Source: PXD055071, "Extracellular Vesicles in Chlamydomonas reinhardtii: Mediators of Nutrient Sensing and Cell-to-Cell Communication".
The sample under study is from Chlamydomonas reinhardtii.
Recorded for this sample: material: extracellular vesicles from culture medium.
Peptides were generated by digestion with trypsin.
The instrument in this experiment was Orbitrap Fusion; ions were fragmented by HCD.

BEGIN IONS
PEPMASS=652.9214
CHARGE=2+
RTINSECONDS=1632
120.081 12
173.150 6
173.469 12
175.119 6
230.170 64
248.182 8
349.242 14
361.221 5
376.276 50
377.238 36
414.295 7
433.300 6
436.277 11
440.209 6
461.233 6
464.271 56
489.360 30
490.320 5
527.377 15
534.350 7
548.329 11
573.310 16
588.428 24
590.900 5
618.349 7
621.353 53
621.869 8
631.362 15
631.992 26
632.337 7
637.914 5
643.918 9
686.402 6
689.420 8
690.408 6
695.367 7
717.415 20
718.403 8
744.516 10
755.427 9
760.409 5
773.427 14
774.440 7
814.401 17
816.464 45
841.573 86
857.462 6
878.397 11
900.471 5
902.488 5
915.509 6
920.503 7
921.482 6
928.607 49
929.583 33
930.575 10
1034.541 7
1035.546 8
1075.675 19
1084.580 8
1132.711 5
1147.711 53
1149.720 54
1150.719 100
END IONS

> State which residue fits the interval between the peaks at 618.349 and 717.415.
The step is 99.066; valine (V) has residue mass 99.068 and matches it.

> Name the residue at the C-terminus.
Lysine (K)

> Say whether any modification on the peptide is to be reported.
Yes, as follows: a TMT 6/10/11-plex tag on the N-terminus and a TMT 6/10/11-plex tag on K8.

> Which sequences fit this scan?
(+229.16)-FSPGVVLK(+229.16) 0.99

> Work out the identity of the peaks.
y6	841.573
cleaved tag	230.170
b2	464.271
y1	376.276
y7	928.607
b1	377.238
y2	489.360
y3	588.428
b5	717.415
a1	349.242
imm F	120.081
a2	436.277
y5	744.516
parent-H2O++	643.918
a5	689.420
b4	618.349